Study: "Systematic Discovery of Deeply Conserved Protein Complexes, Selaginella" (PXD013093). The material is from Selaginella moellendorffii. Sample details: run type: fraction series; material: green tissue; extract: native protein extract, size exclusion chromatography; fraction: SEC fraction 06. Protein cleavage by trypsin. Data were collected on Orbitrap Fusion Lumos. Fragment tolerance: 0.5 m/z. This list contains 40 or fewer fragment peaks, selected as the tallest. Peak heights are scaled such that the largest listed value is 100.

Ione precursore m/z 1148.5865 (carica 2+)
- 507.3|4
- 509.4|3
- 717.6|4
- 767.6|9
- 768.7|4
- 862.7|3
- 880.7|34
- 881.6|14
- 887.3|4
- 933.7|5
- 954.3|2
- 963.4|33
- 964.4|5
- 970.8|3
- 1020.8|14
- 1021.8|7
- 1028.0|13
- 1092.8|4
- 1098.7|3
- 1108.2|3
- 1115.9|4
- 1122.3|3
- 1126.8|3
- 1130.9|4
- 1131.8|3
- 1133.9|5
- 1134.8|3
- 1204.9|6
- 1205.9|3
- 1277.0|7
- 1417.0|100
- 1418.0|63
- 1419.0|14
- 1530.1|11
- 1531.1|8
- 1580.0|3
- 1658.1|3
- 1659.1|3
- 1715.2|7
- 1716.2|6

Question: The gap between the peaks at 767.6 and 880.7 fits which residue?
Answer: A gap of 113.1 fits leucine or isoleucine (L/I), residue mass 113.1.

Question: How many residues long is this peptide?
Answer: 22 residues in total.

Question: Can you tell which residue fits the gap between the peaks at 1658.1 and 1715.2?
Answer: A difference of 57.1 is observed; it matches glycine (G), residue mass 57.0.

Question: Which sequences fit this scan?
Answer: IEEPIGGAIPDALSTDSQVVER
How sure: 99%

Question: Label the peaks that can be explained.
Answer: 1417.0 is y13; 1418.0 is y13 13C; 880.7 is b9; 963.4 is y19++; 881.6 is b9 13C; 1020.8 is y9; 1028.0 is y20++; 1530.1 is y14; 767.6 is b8; 1531.1 is y14 13C; 1715.2 is y17; 1277.0 is b13; 1021.8 is y9 13C; 1204.9 is y11; 1716.2 is y17 13C; 1133.9 is y10; 933.7 is y8; 1092.8 is b11; 717.6 is y6; 1115.9 is y10-H2O; 768.7 is b8 13C; 1205.9 is y11 13C; 1134.8 is y10 13C; 862.7 is b9-H2O; 1658.1 is y16; 1659.1 is y16 13C; 1580.0 is b16; 954.3 is y19-H2O++

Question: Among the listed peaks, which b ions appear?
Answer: b8, b9, b11, b13 and b16.

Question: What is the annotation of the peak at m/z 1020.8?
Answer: m/z 1020.8 is assigned as y9, that is, the last 9 residues (STDSQVVER), charge 1+.

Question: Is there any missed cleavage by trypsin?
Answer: No, none.